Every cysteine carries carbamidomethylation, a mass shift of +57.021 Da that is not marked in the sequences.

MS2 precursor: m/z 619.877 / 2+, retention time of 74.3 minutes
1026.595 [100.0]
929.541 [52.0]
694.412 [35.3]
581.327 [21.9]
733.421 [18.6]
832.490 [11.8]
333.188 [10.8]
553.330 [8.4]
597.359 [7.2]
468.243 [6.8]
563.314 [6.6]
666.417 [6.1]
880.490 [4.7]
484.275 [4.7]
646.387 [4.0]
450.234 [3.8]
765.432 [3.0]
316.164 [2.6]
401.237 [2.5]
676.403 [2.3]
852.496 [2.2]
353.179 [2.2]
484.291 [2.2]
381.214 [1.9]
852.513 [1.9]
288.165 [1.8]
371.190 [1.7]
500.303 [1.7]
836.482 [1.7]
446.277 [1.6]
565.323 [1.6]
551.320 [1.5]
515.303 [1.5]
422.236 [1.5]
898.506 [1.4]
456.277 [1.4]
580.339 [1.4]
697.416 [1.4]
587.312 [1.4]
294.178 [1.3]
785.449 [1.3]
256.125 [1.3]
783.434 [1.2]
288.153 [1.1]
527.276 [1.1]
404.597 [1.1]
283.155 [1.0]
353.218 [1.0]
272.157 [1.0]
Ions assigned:
ion	m/z
y2	333.188
y3	446.277
y5	646.387
y6	733.421
y7	832.490
y8	929.541
y9	1026.595
y2-NH3	316.164
int. SSI	288.153
int. VPP	294.178
int. PVSS	371.190
int. PPVS	381.214
int. SSII	401.237
int. PPVSS	468.243
int. PVSSI	484.275
int. PPVSSI	581.327
int. PVSSII	597.359
Ranked matches:
1. IVPPVSSIIWK (prob. 0.99)
Mods: none | Formula: C61H99N13O14 | Calculated monoisotopic mass: 1237.7434 Da | Matched intensity: 70% | Bond coverage: 7 of 10 | Measured neutral mass: 1237.739 Da

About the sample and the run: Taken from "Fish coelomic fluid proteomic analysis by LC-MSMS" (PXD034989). The protein sample was treated with trypsin for digestion. Measured on timsTOF Pro.